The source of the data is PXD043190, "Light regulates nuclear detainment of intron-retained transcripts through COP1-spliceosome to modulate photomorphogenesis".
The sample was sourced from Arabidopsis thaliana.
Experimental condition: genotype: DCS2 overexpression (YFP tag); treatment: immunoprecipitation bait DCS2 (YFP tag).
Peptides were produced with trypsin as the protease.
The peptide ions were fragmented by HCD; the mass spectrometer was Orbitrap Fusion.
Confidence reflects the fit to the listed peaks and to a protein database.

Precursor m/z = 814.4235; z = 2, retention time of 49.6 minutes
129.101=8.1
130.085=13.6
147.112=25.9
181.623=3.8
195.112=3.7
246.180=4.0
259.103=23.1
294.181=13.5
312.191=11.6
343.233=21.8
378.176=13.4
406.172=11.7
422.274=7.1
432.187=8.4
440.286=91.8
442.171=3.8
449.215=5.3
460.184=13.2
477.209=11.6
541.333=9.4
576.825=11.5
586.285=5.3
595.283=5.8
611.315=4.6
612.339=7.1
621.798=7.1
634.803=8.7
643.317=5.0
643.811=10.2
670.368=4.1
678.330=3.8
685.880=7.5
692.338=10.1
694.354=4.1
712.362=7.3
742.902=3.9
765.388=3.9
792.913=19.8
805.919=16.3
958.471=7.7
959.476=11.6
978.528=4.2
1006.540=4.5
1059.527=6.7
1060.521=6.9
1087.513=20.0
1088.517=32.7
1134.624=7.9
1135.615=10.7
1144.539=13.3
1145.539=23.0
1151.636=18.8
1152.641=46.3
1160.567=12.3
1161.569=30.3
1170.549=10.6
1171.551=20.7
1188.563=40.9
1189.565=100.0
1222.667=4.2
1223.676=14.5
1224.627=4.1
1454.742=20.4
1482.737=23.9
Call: SGNFAPIRDETPPVK [firm]
Modified residues: none
Formula: C72H114N20O23
Precursor mass error: -2.5 ppm
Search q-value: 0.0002
Measured neutral mass: 1626.832 Da
Order not fixed by the main ion series: S1-N3, P6-D9
Fragment matches:
129.101=8.1 y1-18
130.085=13.6 y1-17
147.112=25.9 y1
181.623=3.8 n/a
195.112=3.7 internal PP
246.180=4.0 y2
259.103=23.1 b3
294.181=13.5 internal PPV
312.191=11.6 n/a
343.233=21.8 y3
378.176=13.4 a4
406.172=11.7 b4
422.274=7.1 y4-18
432.187=8.4 n/a
440.286=91.8 y4
442.171=3.8 n/a
449.215=5.3 a5
460.184=13.2 b5-17
477.209=11.6 b5
541.333=9.4 y5
576.825=11.5 n/a
586.285=5.3 n/a
595.283=5.8 n/a
611.315=4.6 internal PIRDE
612.339=7.1 n/a
621.798=7.1 n/a
634.803=8.7 b12-17^2+
643.317=5.0 b12^2+
643.811=10.2 n/a
670.368=4.1 y6
678.330=3.8 n/a
685.880=7.5 n/a
692.338=10.1 n/a
694.354=4.1 n/a
712.362=7.3 internal PIRDET
742.902=3.9 n/a
765.388=3.9 n/a
792.913=19.8 n/a
805.919=16.3 p-17^2+
958.471=7.7 b9
959.476=11.6 n/a
978.528=4.2 n/a
1006.540=4.5 n/a
1059.527=6.7 n/a
1060.521=6.9 n/a
1087.513=20.0 b10
1088.517=32.7 n/a
1134.624=7.9 y10-17
1135.615=10.7 n/a
1144.539=13.3 n/a
1145.539=23.0 n/a
1151.636=18.8 y10
1152.641=46.3 n/a
1160.567=12.3 a11
1161.569=30.3 n/a
1170.549=10.6 b11-18
1171.551=20.7 n/a
1188.563=40.9 b11
1189.565=100.0 n/a
1222.667=4.2 y11
1223.676=14.5 n/a
1224.627=4.1 n/a
1454.742=20.4 n/a
1482.737=23.9 n/a